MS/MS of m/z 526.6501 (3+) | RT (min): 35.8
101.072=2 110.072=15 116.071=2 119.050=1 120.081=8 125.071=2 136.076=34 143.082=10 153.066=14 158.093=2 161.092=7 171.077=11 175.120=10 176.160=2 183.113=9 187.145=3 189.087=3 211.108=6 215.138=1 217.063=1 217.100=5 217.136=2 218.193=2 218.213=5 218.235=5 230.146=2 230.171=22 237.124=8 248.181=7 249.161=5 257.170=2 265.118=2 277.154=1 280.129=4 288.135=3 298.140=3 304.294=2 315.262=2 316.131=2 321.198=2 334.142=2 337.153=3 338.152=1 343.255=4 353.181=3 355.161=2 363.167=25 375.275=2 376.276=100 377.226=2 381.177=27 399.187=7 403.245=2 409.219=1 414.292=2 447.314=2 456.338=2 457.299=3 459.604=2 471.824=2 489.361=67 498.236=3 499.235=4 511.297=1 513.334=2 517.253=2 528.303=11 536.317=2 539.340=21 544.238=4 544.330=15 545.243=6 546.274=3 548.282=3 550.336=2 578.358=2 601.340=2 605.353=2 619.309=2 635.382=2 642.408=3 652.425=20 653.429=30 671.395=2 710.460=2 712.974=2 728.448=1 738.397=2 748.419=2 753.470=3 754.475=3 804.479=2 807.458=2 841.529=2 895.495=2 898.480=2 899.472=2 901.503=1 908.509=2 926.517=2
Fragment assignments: y1+ +K[TMT6plex] at 376.276, y2+ +Y at 539.340, y3+ +I at 652.425, y4+ +T at 753.470, b1+ +[TMT6plex]-L at 343.255, b2+ +N at 457.299, b3+ +S at 544.330, b7+ at 926.517, b6-H2O+ at 807.458, b7-H2O+ at 908.509, a1+ at 315.262, Y immonium at 136.076, tag ion at 230.171
Ranked matches:
1) [TMT6plex]-LNSPPSTIYK[TMT6plex] (prob. 99%)
Modifications: a TMT 6/10/11-plex tag on the N-terminus and a TMT 6/10/11-plex tag on K10
Calculated monoisotopic mass: 1576.9230 Da
Mass error: +3.4 ppm
Intensity explained: 34%
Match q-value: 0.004
Observed mass: 1576.928 Da
Stretches of unproven order: P4-S6

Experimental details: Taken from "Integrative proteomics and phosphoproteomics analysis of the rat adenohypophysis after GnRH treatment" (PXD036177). The sample was sourced from Rattus norvegicus. Sample conditions: material: adenohypophysis; multiplexed conditions: negative control and GnRH (gonadorelin) treated. The digest was prepared with trypsin. Note that the data were acquired on Q Exactive HF with HCD fragmentation.